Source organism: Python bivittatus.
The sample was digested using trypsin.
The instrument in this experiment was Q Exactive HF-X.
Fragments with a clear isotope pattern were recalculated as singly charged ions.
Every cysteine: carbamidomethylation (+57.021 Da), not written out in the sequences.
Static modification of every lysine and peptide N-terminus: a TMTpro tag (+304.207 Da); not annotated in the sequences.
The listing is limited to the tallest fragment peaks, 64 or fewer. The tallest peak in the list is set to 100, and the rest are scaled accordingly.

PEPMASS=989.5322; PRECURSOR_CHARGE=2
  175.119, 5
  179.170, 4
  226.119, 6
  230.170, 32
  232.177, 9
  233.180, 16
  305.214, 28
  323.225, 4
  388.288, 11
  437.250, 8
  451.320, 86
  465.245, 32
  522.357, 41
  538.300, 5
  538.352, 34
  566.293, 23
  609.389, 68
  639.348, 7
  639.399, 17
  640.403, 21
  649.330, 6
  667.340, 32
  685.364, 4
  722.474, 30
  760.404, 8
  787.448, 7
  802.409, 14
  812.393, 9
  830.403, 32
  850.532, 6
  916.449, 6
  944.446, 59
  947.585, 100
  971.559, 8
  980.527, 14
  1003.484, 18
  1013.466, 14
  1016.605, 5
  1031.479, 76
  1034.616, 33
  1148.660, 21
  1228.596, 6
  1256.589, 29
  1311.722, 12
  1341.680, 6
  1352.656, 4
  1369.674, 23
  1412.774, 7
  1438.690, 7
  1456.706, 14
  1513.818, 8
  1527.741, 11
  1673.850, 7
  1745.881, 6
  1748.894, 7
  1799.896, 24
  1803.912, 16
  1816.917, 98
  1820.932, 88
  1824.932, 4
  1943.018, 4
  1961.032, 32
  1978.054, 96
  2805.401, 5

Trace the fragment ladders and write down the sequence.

The neutral mass calculated from the precursor m/z 989.5322 and charge 2+ is 1977.050 Da.

y ions in order from the C-terminus, measured from water plus a proton (19.018):
y1 451.320: +432.302 = K(+304.21)
y2 522.357: +71.037 = A
y3 609.389: +87.032 = S
y4 722.474: +113.085 = L/I
y5 850.532: +128.058 = Q
y6 947.585: +97.053 = P
y7 1034.616: +87.031 = S
y8 1148.660: +114.044 = N
y9 1311.722: +163.062 = Y
y10 1412.774: +101.052 = T
y11 1513.818: +101.044 = T
Remaining mass between the last y ion and MH+: 464.24 = C(+57.02) with the terminal +304.21

b series, read from the N-terminus, starting from a proton (1.007):
b1 465.245: +464.238 = C(+57.02) with the terminal +304.21
b2 566.293: +101.048 = T
b3 667.340: +101.047 = T
b4 830.403: +163.063 = Y
b5 944.446: +114.043 = N
b6 1031.479: +87.033 = S
b8 1256.589: +225.110 = a gap that could be P + Q
b9 1369.674: +113.085 = L/I
b10 1456.706: +87.032 = S
b11 1527.741: +71.035 = A
How far from the last b ion to MH+ minus water? 432.31 = K(+304.21)

Record: peptide CTTYNSPQLSAK, matched; mass 1977.049 Da, calculated. The masses do not tell L from I, so that choice is not read from the ladders.

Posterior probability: 99%
Ions assigned: {"226.119": "PQ internal", "305.214": "cleaved tag", "437.250": "a1", "451.320": "y1", "465.245": "b1", "522.357": "y2", "538.300": "a2", "566.293": "b2", "609.389": "y3", "639.348": "a3", "649.330": "b3-H2O", "667.340": "b3", "722.474": "y4", "802.409": "a4", "812.393": "b4-H2O", "830.403": "b4", "850.532": "y5", "916.449": "a5", "944.446": "b5", "947.585": "y6", "980.527": "parent-H2O 2+", "1003.484": "a6", "1013.466": "b6-H2O", "1016.605": "y7-H2O", "1031.479": "b6", "1034.616": "y7", "1148.660": "y8", "1228.596": "a8", "1256.589": "b8", "1311.722": "y9", "1341.680": "a9", "1352.656": "b9-NH3", "1369.674": "b9", "1412.774": "y10", "1438.690": "b10-H2O", "1456.706": "b10", "1513.818": "y11", "1527.741": "b11", "1978.054": "parent"}